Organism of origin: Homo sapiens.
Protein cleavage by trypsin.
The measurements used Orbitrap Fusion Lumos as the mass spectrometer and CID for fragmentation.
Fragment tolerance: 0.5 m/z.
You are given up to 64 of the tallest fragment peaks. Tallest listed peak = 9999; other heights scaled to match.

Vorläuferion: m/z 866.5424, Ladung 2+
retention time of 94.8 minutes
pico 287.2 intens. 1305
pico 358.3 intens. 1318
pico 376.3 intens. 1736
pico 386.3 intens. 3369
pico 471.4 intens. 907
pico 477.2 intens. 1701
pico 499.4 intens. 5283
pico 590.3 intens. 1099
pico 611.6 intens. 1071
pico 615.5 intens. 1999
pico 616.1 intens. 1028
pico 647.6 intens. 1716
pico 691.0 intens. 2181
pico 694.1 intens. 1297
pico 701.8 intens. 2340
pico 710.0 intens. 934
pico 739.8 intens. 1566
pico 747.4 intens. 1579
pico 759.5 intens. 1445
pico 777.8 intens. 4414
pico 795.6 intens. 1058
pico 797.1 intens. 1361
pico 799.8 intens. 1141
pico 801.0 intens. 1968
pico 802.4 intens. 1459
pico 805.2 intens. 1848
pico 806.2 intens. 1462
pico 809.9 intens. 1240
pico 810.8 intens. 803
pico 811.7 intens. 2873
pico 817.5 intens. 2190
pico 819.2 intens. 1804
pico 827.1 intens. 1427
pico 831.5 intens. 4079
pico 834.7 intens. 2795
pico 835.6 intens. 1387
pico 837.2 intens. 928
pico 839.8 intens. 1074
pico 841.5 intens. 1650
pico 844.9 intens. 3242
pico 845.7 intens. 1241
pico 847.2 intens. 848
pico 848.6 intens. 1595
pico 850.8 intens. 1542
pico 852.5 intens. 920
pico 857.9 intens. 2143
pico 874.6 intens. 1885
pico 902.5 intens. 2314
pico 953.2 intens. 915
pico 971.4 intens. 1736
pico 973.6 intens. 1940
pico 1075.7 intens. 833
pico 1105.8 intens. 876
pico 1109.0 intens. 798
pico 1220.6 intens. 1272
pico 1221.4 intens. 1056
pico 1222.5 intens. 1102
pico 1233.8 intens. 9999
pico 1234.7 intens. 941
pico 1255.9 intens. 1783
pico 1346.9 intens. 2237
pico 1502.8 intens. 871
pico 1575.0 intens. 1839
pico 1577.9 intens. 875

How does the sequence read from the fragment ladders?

Precursor m/z = 866.5424, charge = 2+, neutral mass = 1731.070 Da.

Stepping through the y ions from the C-terminus, beginning from water plus a proton (19.018):
y1 376.3: +357.3 = K(+229.16)
y2 477.2: +100.9 = T
y3 590.3: +113.1 = L/I
y5 817.5: +227.2 = a gap consistent with A + R, or L/I + N, or Q + V
y6 874.6: +57.1 = G
y7 973.6: +99.0 = V
y9 1233.8: +260.2 = a gap consistent with E + M, or F + L/I, or L/I + M(+15.99), or P + Y
y10 1346.9: +113.1 = L/I
Mass difference, last y ion to MH+: 385.2 = a gap consistent with R, or G + V, after taking off the terminal +229.16

The b-ion series, read from the N-terminus, with a start of 1.007 (one proton):
b1 287.2: +286.2 = G with the terminal +229.16
b2 386.3: +99.1 = V
b3 499.4: +113.1 = L/I
b5 759.5: +260.1 = a gap consistent with E + M, or F + L/I, or L/I + M(+15.99), or P + Y
b ion 1255.9: +496.4 = a gap that this step does not resolve
Last b -> MH+ - H2O (whole peptide): 458.2 = a gap consistent with K(+229.16) + T

Putting the steps together: (tmt)-GVL<gap 260.1>VG<gap 227.2>LTK(tmt). This is not a full sequence. Any L could be I.

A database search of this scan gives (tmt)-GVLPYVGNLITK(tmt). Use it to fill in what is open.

260.1 = PY (calculated 260.116)
227.2 = NL (calculated 227.127)
Its calculated mass is 1731.070 Da, and the precursor gives 1731.070.

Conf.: 99%
What each peak is:
376.3  y1
477.2  y2
590.3  y3
817.5  y5
874.6  y6
973.6  y7
1233.8  y9
1346.9  y10
287.2  b1
386.3  b2
499.4  b3
759.5  b5
1255.9  b10
471.4  a3
358.3  a2 or y1-H2O
1234.7  y9 iso1